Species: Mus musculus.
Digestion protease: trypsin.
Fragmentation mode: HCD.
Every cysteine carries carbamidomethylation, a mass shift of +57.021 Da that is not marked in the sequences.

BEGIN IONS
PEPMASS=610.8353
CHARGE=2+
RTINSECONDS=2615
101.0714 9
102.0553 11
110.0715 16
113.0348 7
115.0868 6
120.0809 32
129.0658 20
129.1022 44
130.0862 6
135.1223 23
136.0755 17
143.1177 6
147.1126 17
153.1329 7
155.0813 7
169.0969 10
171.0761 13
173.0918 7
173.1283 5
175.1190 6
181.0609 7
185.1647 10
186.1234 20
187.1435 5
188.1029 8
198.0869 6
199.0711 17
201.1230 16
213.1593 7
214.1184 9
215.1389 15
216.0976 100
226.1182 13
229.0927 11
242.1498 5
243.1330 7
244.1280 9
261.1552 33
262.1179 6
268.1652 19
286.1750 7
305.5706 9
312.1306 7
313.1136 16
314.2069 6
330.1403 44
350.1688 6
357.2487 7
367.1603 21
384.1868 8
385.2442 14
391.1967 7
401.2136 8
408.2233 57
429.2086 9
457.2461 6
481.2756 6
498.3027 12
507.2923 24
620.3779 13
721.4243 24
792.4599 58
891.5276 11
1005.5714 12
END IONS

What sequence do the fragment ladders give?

Precursor m/z 610.8353 at 2+ works out to 1219.656 Da neutral mass.

y series from the C-terminal end, starting value H2O + H+ (19.018):
y1 147.1126: +128.0948 = K
y2 261.1552: +114.0426 = N
y3 408.2233: +147.0681 = F
y4 507.2923: +99.0690 = V
y5 620.3779: +113.0856 = L/I
y6 721.4243: +101.0464 = T
y7 792.4599: +71.0356 = A
y8 891.5276: +99.0677 = V
y9 1005.5714: +114.0438 = N
From the end of the y ladder to the whole peptide (MH+): 215.09 = a gap that may be N + T, or Q + S (this step gives no order)

Start at 1.007 (a proton) and follow the b series from the N-terminus:
b2 216.0976: +215.0903 = a gap that may be N + T, or Q + S (this step gives no order)
b3 330.1403: +114.0427 = N
b4 429.2086: +99.0683 = V

Sequence with mass gaps: (215.0903 Da)NVATLVFNK. Each L may be isoleucine.

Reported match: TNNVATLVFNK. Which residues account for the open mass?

215.0903 = TN (calculated 215.091)
Peptide mass: 1219.656 Da (calculated).

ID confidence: 99%
Peaks accounted for:
y1	147.1126
y2	261.1552
y3	408.2233
y4	507.2923
y5	620.3779
y6	721.4243
y7	792.4599
y8	891.5276
y9	1005.5714
b2	216.0976
b3	330.1403
b4	429.2086
y1-H2O	129.1022
y1-NH3	130.0862
y2-NH3	244.1280
y3-NH3	391.1967
b2-H2O	198.0869
b2-NH3	199.0711
b3-H2O	312.1306
b3-NH3	313.1136
a2	188.1029
a4	401.2136
int. AT-H2O	155.0813
int. AT	173.0918
int. LV-CO	185.1647
int. NV-CO	186.1234
int. TL-CO	187.1435
int. LV	213.1593
int. NV	214.1184
int. TL	215.1389
int. NN	229.0927
int. FN	262.1179
int. ATL-H2O	268.1652
int. ATL	286.1750
int. TLV	314.2069
int. VATL	385.2442
immonium F	120.0809